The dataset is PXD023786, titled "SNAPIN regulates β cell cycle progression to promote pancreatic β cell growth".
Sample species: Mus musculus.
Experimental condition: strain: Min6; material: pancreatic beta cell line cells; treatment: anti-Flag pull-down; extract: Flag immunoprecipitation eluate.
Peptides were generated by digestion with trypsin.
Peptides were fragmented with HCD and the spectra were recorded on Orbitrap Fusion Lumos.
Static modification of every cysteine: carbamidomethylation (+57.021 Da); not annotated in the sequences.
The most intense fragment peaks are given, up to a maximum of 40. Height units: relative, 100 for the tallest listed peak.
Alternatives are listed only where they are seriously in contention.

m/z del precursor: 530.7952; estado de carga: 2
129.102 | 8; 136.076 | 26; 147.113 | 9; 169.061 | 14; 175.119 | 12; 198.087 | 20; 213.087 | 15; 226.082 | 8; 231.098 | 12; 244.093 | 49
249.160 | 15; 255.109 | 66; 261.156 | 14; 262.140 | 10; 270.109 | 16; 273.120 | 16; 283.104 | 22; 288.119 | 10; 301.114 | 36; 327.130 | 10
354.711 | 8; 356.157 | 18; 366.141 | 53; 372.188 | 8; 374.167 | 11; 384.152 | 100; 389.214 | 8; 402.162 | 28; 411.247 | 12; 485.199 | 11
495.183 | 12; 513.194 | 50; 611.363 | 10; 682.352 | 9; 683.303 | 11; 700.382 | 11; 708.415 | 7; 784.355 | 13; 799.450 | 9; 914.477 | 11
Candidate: ERLGMIVDK
How sure: probable, 90%
Elemental formula: C45H81N13O14S | Monoisotopic mass: 1059.5747 Da | Precursor mass error: +1.1 ppm | Protein: Calumenin (Calu, Q6XLQ8) | Location: 71-79 | Neutral mass: 1059.576 Da | Stretches of unproven order: E1-I6
Identified fragments: 129.102: y1-H2O, 147.113: y1, 262.140: y2, 700.382: b6, 799.450: b7, 914.477: b8